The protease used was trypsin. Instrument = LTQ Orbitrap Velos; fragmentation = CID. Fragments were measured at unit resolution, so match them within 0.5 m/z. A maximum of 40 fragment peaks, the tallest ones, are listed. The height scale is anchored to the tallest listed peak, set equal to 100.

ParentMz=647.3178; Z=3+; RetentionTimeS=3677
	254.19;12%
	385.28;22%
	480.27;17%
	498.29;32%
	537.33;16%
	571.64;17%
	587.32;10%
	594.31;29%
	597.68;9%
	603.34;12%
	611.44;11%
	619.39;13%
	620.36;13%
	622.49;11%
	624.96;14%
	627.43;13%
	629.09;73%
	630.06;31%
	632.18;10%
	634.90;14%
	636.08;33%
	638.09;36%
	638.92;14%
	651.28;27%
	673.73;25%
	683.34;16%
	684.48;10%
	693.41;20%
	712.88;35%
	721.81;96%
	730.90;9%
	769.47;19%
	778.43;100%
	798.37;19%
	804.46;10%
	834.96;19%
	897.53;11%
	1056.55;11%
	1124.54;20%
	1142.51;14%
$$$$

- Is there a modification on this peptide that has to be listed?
  No, nothing to report.

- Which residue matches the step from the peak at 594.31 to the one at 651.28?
  Taking the difference yields 56.97, in agreement with glycine (G), residue mass 57.02.

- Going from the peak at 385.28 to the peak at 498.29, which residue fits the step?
  Gap: 113.01 | Match: leucine or isoleucine (L/I) | Residue mass: 113.08

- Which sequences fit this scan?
  1. ASIILGQEQDSFGGGFDAK: 99%

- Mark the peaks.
  254.19 b3-H2O, 385.28 b4, 480.27 y4, 498.29 b5, 537.33 y5 or b6-H2O, 571.64 b11^2+, 594.31 y6, 629.09 y12^2+, 651.28 y7, 673.73 b13^2+, 683.34 b7, 693.41 y13^2+ or b14-H2O^2+, 712.88 y14-H2O^2+, 721.81 y14^2+, 730.90 b15^2+, 769.47 y15-H2O^2+, 778.43 y15^2+, 798.37 y8, 804.46 b16^2+, 834.96 y16^2+, 897.53 b18^2+, 1124.54 b11-H2O, 1142.51 b11

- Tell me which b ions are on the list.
  b4, b5, b7, b11, b13, b15, b16 and b18.

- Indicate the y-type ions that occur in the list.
  y4, y6, y7, y8, y12, y14, y15 and y16.